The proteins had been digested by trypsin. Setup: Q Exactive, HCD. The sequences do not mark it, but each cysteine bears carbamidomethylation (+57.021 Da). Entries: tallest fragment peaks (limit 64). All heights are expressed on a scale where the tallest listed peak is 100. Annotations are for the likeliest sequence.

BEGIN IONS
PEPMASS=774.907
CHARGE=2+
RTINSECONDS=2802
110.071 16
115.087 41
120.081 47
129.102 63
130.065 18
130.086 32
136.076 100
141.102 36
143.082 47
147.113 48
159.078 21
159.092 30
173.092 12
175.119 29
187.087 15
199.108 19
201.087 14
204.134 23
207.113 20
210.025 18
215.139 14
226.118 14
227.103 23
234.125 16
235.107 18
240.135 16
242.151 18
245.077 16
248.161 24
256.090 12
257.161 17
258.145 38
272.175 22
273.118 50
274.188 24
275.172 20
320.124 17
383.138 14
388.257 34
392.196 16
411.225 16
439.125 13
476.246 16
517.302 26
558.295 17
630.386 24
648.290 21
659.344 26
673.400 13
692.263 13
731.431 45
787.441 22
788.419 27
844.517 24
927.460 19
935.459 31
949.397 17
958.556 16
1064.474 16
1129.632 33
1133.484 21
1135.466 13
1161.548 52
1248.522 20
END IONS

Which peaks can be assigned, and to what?
129.102 y1-18, 1161.548 b11, 273.118 b3, 147.113 y1, 120.081 imm(F), 731.431 y6, 258.145 y2-17, 388.257 y3, 1129.632 y10, 130.086 y1-17, 517.302 y4, 844.517 y7, 630.386 y5, 159.078 b2, 275.172 y2, 257.161 y2-18, 958.556 y8, 256.090 b3-17

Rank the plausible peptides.
TGNFGNNITLELQK (confidence 99%)

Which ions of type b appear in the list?
b2, b3 and b11.

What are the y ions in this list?
y1, y2, y3, y4, y5, y6, y7, y8 and y10.

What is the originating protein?
Large ribosomal subunit protein eL22 (RRG08_052805, A0AAE1B6F2), residues 62 to 75.

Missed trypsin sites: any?
No site was missed.